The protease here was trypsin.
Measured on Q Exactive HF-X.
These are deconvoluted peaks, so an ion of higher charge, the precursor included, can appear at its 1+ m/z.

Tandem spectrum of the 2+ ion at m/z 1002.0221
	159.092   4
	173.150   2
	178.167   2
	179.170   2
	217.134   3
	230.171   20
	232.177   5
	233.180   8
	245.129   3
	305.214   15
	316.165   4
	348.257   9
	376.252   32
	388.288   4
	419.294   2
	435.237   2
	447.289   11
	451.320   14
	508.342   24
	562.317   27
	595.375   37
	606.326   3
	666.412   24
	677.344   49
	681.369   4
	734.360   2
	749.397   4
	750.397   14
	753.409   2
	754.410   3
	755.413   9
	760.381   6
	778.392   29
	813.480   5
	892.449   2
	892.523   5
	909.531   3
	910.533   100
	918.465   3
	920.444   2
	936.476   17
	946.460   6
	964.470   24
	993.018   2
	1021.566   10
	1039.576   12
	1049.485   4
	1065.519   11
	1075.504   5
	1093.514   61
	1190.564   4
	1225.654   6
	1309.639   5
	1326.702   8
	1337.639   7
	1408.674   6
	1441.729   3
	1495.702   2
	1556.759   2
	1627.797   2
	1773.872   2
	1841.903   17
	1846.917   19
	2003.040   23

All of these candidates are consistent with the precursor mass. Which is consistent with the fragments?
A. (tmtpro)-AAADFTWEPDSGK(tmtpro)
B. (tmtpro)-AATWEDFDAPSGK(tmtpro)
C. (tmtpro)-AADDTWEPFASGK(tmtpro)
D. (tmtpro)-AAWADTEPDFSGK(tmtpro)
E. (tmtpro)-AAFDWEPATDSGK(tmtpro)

C, peptide (tmtpro)-AADDTWEPFASGK(tmtpro). Match counts for b and y ions: 9 for A, 9 for B, 23 for C, 9 for D and 9 for E.

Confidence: 99%
Peak annotations:
m/z 159.092: Imm-W
m/z 217.134: int PF-CO
m/z 245.129: int PF
m/z 305.214: cleaved tag
m/z 316.165: int PFA
m/z 348.257: a1
m/z 376.252: b1
m/z 419.294: a2
m/z 447.289: b2
m/z 451.320: y1
m/z 508.342: y2
m/z 562.317: b3
m/z 595.375: y3
m/z 666.412: y4
m/z 677.344: b4
m/z 750.397: a5
m/z 760.381: b5-H2O
m/z 778.392: b5
m/z 813.480: y5
m/z 892.523: y6-H2O
m/z 910.533: y6
m/z 936.476: a6
m/z 946.460: b6-H2O
m/z 964.470: b6
m/z 993.018: precursor-H2O++
m/z 1021.566: y7-H2O
m/z 1039.576: y7
m/z 1065.519: a7
m/z 1075.504: b7-H2O
m/z 1093.514: b7
m/z 1190.564: b8
m/z 1225.654: y8
m/z 1309.639: a9
m/z 1326.702: y9
m/z 1337.639: b9
m/z 1408.674: b10
m/z 1441.729: y10
m/z 1495.702: b11
m/z 1556.759: y11
m/z 1627.797: y12
m/z 2003.040: precursor